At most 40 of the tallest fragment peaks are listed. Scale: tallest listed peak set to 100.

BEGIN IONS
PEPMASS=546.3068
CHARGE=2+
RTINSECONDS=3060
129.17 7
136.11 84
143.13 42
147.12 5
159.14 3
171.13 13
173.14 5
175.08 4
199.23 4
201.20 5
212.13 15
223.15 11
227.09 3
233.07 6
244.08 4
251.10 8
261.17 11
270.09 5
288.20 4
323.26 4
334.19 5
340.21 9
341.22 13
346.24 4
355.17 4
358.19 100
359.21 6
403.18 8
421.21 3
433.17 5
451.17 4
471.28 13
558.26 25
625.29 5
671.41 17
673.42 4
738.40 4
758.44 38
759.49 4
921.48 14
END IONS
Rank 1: GLYSISLPNK
Certainty: very strong
Monoisotopic mass: 1090.6023 Da
Precursor error: -2.9 ppm
Explained intensity: 80%
Bonds covered: 8 of 9
From protein: Very-long-chain (3R)-3-hydroxyacyl-CoA dehydratase 2 (HACD2, Q6Y1H2)
Protein positions: 198-207
Organism: Homo sapiens
Measured neutral mass: 1090.599 Da
Termini: one end was not made by the enzyme
Order not shown by the fragments: G1-L2
Peak annotations: y1 147.12 | y2 261.17 | y3 358.19 | y4 471.28 | y5 558.26 | y6 671.41 | y7 758.44 | y8 921.48 | b2 171.13 | b3 334.19 | b4 421.21 | y1-18 129.17 | y2-17 244.08 | y3-18 340.21 | y3-17 341.22 | b4-18 403.18 | a2 143.13 | Y immonium 136.11 | y3 13C 359.21 | y7 13C 759.49

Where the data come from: Sample from Homo sapiens. Sample details: run type: fraction series; strain: HCCLM3; material: cultured cells; health: hepatocellular carcinoma; medium: DMEM with 10% fetal bovine serum; extract: whole-cell lysate tryptic peptides, high-pH reversed-phase fractionated; fraction: 5. Protein cleavage by trypsin. For these measurements the instrument was Q Exactive HF and fragmentation was done by HCD. Expect fragment mass errors of up to 0.5 m/z.